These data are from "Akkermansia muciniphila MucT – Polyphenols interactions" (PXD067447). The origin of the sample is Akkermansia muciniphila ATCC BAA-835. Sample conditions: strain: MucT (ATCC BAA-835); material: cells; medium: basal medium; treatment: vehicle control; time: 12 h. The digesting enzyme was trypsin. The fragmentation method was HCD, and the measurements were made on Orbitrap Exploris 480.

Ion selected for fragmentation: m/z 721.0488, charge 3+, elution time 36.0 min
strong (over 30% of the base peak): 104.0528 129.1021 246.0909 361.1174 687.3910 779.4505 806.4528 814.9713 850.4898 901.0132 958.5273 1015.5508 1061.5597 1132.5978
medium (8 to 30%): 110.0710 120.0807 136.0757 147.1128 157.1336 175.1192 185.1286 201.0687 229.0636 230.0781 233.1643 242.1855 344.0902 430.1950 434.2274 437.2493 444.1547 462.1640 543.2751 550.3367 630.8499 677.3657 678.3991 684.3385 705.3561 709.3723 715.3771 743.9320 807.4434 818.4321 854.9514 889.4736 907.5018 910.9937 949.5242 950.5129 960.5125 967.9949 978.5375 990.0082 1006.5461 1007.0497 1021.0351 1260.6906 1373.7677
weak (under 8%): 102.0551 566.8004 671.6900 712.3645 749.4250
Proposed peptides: {"MNDTAAAILKATAALRDGTEK": "99%"}
Calculated mass: 2160.1209 Da
Share of listed intensity explained: 80%
Backbone bonds with an ion: 17 of 20
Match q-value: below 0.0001
Protein match: Uracil-DNA glycosylase superfamily (Amuc_0211, B2UMA6)
Order not fixed by the main ion series: R16-D17, G18-E20
Assigned peaks:
104.0528: imm M
958.5273: y19 2+
850.4898: y17 2+
814.9713: y16 2+
1015.5508: y20 2+
779.4505: y15 2+
1132.5978: y11
901.0132: y18 2+
129.1021: y1-H2O
806.4528: y16-NH3 2+
246.0909: b2
361.1174: b3
1061.5597: y10
687.3910: y13 2+
1260.6906: y12
157.1336: int. AI-CO
960.5125: y9
743.9320: y14 2+
715.3771: parent-NH3 3+
630.8499: y12 2+
889.4736: y8
229.0636: b2-NH3
677.3657: y20 3+
1373.7677: y13
1007.0497: y20-H2O 2+ M+1
147.1128: y1
434.2274: y4
462.1640: b4
949.5242: y19-H2O 2+
185.1286: int. AI
230.0781: int. ND
1006.5461: y20-H2O 2+
705.3561: y6
344.0902: b3-NH3
242.1855: int. LK
818.4321: y7
444.1547: b4-H2O
566.8004: y11 2+
102.0551: imm E